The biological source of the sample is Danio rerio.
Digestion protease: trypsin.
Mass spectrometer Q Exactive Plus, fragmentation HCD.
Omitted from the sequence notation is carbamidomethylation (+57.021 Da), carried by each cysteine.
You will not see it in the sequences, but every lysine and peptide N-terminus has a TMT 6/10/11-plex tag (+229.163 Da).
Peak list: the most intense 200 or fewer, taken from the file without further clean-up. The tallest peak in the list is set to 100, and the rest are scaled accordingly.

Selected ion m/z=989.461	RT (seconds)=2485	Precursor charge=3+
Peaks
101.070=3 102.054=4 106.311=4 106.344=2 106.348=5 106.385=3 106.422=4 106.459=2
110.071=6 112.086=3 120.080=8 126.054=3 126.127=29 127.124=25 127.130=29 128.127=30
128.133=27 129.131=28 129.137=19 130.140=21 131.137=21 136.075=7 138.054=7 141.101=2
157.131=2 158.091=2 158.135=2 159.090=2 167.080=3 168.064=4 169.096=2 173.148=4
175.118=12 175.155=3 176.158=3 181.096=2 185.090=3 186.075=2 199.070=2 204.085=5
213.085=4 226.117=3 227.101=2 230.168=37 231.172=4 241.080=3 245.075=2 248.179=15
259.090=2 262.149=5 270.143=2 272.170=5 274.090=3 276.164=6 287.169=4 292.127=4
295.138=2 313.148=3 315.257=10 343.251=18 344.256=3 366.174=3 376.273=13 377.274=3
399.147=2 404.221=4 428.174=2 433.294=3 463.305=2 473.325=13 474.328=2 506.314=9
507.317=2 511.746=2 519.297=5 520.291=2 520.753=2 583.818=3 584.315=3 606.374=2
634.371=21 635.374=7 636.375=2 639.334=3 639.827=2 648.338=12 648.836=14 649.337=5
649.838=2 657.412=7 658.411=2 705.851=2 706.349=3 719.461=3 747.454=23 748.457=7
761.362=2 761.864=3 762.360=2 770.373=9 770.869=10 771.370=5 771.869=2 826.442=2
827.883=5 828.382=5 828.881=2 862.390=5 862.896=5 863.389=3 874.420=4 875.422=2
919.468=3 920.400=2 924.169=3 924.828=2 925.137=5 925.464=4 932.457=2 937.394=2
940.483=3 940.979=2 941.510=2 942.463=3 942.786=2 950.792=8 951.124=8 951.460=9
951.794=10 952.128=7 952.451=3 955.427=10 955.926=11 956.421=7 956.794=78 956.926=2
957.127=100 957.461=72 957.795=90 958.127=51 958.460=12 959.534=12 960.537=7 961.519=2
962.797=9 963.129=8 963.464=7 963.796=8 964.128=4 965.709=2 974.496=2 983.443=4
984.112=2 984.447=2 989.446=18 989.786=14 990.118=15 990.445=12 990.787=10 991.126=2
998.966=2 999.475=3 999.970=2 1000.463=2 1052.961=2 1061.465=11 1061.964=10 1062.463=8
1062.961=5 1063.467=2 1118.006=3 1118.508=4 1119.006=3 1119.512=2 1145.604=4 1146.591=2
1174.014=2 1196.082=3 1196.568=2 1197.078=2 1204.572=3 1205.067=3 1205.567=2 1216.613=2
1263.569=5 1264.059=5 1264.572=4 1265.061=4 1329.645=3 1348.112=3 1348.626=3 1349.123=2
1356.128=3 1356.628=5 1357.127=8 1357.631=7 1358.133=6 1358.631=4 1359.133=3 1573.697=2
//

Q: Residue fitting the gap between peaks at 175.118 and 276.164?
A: The gap equals 101.046 and corresponds to threonine (T), which has a residue mass of 101.048.

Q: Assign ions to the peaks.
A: 175.118 (y1), 276.164 (y2), 404.221 (y3), 519.297 (y6^2+), 583.818 (y7^2+), 648.338 (y8^2+), 705.851 (y9^2+), 770.373 (y10^2+), 827.883 (y11^2+), 343.251 (b1), 506.314 (b2), 634.371 (b3), 747.454 (b4), 959.534 (b6), 1145.604 (b8), 158.091 (y1-17), 639.334 (y8-18^2+), 639.827 (y8-17^2+), 761.362 (y10-18^2+), 761.864 (y10-17^2+), 862.390 (y12-98^2+), 955.427 (y14-98^2+), 1061.465 (y16-98^2+), 1118.006 (y17-98^2+), 1263.569 (y19-98^2+), 1329.645 (b10-98), 1573.697 (b12-98), 315.257 (a1), 606.374 (a3), 719.461 (a4), 956.794 (p-98^3+), 983.443 (p-18^3+), 185.090 (int(PD-28)), 213.085 (int(PD)), 241.080 (int(EE-18)), 245.075 (int(DE)), 259.090 (int(EE)), 292.127 (int(YQ)), 399.147 (int(PDAD)), 101.070 (imm. Q), 102.054 (imm. E), 112.086 (imm. R-17), 120.080 (imm. F), 136.075 (imm. Y), 230.168 (tag ion), 126.127 (reporter), 127.124 (reporter), 127.130 (reporter), 128.127 (reporter), 128.133 (reporter), 129.131 (reporter), 129.137 (reporter), 130.140 (reporter), 131.137 (reporter), 231.172 (tag ion M+1), 344.256 (b1 M+1), 507.317 (b2 M+1), 584.315 (y7^2+ M+1), 635.374 (b3 M+1), 636.375 (b3 M+2), 648.836 (y8^2+ M+1), 649.337 (y8^2+ M+2), 649.838 (y8^2+ M+3), 706.349 (y9^2+ M+1), 748.457 (b4 M+1), 762.360 (y10-17^2+ M+1), 770.869 (y10^2+ M+1), 771.370 (y10^2+ M+2), 771.869 (y10^2+ M+3), 828.382 (y11^2+ M+1), 828.881 (y11^2+ M+2), 862.896 (y12-98^2+ M+1), 955.926 (y14-98^2+ M+1), 956.421 (y14-98^2+ M+2), 956.926 (y14-98^2+ M+3), 957.127 (p-98^3+ M+1), 957.461 (p-98^3+ M+2), 957.795 (p-98^3+ M+3), 960.537 (b6 M+1), 1061.964 (y16-98^2+ M+1), 1062.463 (y16-98^2+ M+2), 1062.961 (y16-98^2+ M+3), 1118.508 (y17-98^2+ M+1), 1119.006 (y17-98^2+ M+2), 1119.512 (y17-98^2+ M+3)

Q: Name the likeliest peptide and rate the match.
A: IYQLPDADS[Phospho]DEDEEFKEQTR
ID confidence: firm
Runners-up: none in contention

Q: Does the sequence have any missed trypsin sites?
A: Number missed: 1, directly after K16.